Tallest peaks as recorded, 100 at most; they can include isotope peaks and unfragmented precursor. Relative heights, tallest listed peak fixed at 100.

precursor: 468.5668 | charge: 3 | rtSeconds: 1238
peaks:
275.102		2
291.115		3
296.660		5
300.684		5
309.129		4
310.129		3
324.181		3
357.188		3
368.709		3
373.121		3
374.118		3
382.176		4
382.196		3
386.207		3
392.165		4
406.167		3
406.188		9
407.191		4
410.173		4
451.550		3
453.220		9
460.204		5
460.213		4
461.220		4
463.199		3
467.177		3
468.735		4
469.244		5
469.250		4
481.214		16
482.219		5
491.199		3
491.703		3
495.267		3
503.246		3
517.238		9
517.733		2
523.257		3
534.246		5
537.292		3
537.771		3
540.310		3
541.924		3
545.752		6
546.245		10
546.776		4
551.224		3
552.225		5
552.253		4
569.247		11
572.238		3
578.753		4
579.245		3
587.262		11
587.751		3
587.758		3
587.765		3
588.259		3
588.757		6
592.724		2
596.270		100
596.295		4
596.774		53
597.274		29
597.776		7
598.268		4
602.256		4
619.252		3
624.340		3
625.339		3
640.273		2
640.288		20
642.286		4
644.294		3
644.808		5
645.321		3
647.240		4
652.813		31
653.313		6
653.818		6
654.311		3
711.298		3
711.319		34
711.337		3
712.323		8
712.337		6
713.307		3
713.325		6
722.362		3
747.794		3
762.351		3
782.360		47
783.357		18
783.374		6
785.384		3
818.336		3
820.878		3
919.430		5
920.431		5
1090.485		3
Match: VITGNHAAAYAC[Carbamidomethyl]R
Reliability: secure
Mods: carbamidomethylation on C12
Calculated monoisotopic mass: 1402.6776 Da
Precursor mass error: +0.7 ppm
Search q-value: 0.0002
From protein: Ketoisovalerate oxidoreductase subunit VorA (NEF87_002289, A0ABY6HU73)
Species: Candidatus Lokiarchaeum
Stretches of unproven order: A11-R13
Peak assignments: 406.188 [y3], 569.247 [y4], 640.288 [y5], 711.319 [y6], 782.360 [y7], 919.430 [y8], 460.213 [y8^2+], 517.238 [y9^2+], 1090.485 [y10], 545.752 [y10^2+], 596.270 [y11^2+], 652.813 [y12^2+], 552.225 [y4-NH3], 587.262 [y11-H2O^2+], 587.751 [y11-NH3^2+], 644.294 [y12-NH3^2+], 309.129 [GNH internal], 386.207 [ITGN internal], 407.191 [y3 M+1], 587.765 [y11-H2O^2+ M+1], 596.774 [y11^2+ M+1], 597.274 [y11^2+ M+2], 597.776 [y11^2+ M+3], 653.313 [y12^2+ M+1], 653.818 [y12^2+ M+2], 712.323 [y6 M+1], 713.325 [y6 M+2], 783.357 [y7 M+1], 920.431 [y8 M+1]

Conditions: The sample analysed here came from Candidatus Lokiarchaeum ossiferum. Conditions of this sample: material: formaldehyde-crosslinked cell lysate; treatment: IgG beads (control); extract: immunoprecipitation, on-bead digest. Digestion of the proteins employed trypsin. Instrument: timsTOF HT.